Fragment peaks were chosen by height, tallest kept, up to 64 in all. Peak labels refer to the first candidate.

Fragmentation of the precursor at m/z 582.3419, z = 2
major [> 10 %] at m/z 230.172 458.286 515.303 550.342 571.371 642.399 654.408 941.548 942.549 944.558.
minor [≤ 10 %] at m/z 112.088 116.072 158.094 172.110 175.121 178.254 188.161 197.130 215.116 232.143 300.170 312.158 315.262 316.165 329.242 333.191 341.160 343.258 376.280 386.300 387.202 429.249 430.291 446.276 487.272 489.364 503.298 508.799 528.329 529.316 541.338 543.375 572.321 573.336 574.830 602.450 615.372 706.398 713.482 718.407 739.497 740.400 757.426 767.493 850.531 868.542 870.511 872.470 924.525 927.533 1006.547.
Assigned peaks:
mz,ion
175.12,y1
232.14,y2
333.19,y3
446.28,y4
706.40,y6
343.26,b1
458.29,b2
571.37,b3
718.41,b4
158.09,y1-NH3
215.12,y2-NH3
316.17,y3-NH3
429.25,y4-NH3
529.32,y5-CH4SO
642.40,y6-CH4SO
757.43,y7-CH4SO
654.41,b4-CH4SO
767.49,b5-CH4SO
868.54,b6-CH4SO
315.26,a1
430.29,a2
543.38,a3
550.34,precursor-CH4SO²⁺
573.34,precursor-H2O²⁺
112.09,imm. R-NH3
230.17,cleaved tag
Leading candidate: [+229.1629]-LDLM[+15.9949]LTGR
Assignment confidence: 99%
Also possible: -
Modifications: a TMT 6/10/11-plex tag on the N-terminus and oxidation on M4
Theoretical neutral mass: 1162.6583 Da
Error: +9.4 ppm
Intensity explained: 72%
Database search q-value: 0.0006
Protein's organism: Desulfitobacterium hafniense
Residues whose order the peaks leave open: none

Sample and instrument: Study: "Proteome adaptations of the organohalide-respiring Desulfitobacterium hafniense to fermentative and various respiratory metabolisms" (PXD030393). The sample was taken from Desulfitobacterium hafniense DCB-2. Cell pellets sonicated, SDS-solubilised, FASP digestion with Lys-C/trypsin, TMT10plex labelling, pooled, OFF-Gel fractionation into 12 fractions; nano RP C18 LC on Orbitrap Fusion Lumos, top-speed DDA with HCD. The sample: strain: DCB-2; material: cells; extract: OFF-Gel peptide fraction; fraction: 06. The digesting enzyme was trypsin. The fragmentation method was HCD, and the measurements were made on Orbitrap Fusion Lumos.